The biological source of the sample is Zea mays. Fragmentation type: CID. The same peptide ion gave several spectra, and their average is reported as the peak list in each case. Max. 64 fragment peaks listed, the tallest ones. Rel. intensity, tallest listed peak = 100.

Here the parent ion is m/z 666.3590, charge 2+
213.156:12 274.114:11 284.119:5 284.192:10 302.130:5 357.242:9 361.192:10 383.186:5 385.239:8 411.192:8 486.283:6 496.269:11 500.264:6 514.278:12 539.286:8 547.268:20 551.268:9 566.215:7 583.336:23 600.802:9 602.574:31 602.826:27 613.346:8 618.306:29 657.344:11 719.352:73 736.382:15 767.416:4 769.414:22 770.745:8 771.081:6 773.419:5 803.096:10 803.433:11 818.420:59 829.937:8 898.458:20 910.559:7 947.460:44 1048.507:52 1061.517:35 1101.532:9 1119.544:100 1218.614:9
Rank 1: IVATEVTAWWR [99%]
Modifications: none
Theoretical neutral mass: 1330.7034 Da
Bonds covered: 9 of 10
Residues whose order the peaks leave open: W10-R11
Marked peaks: y2 +WR = 361.192 | y3 +W = 547.268 | y4 +A = 618.306 | y5 +T = 719.352 | y6 +V = 818.420 | y7 +E = 947.460 | y8 +T = 1048.507 | y9 +A = 1119.544 | y10 +V = 1218.614 | b2 +IV = 213.156 | b3 +A = 284.192 | b4 +T = 385.239 | b5 +E = 514.278 | b6 +V = 613.346 | y9-H2O = 1101.532 | y9-H2O(2+) = 551.268 | y10-H2O(2+) = 600.802 | b5-H2O = 496.269 | b8-H2O = 767.416 | a4 = 357.242 | a5 = 486.283 | p-H2O(2+) = 657.344 | int. ATE-H2O = 284.119 | int. ATE = 302.130